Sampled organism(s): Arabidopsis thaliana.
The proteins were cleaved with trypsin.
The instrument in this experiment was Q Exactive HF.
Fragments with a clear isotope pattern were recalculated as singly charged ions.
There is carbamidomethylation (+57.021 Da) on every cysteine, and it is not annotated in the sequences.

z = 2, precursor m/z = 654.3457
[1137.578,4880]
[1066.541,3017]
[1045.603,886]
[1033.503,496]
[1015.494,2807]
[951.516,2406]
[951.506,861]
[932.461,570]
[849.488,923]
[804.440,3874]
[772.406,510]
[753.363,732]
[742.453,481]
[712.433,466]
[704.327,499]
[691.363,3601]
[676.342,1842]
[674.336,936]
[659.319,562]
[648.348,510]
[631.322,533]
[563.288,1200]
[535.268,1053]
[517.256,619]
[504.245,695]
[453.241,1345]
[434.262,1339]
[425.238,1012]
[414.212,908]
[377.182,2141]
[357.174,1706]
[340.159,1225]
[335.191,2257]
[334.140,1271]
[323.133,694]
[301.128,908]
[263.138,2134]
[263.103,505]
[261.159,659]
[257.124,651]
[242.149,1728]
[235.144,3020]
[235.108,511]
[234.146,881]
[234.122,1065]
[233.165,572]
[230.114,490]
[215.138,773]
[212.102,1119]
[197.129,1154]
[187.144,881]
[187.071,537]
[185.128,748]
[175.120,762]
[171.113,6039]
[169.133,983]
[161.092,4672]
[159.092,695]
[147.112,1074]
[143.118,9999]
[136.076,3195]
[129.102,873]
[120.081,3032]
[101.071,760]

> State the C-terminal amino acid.
Lysine, symbol K.

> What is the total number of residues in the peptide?
A total of 12 residues.

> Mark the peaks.
101.071 = imm(Q), 120.081 = imm(F), 129.102 = y1-H2O, 143.118 = a2, 147.112 = y1, 171.113 = b2, 185.128 = IA internal, 187.071 = AD internal, 233.165 = FL-CO internal, 234.146 = y2, 235.108 = DF-CO internal, 242.149 = b3, 261.159 = FL internal, 263.103 = DF internal, 334.140 = ADF internal, 335.191 = y3, 357.174 = b4, 434.262 = y4, 504.245 = b5, 674.336 = y6-NH3, 691.363 = y6, 804.440 = y7, 951.516 = y8, 1066.541 = y9, 1137.578 = y10

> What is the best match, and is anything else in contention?
1. GIADFLQEVTSK: 99%

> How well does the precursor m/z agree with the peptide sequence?
Expected m/z 654.3457; deviation 0.0 ppm.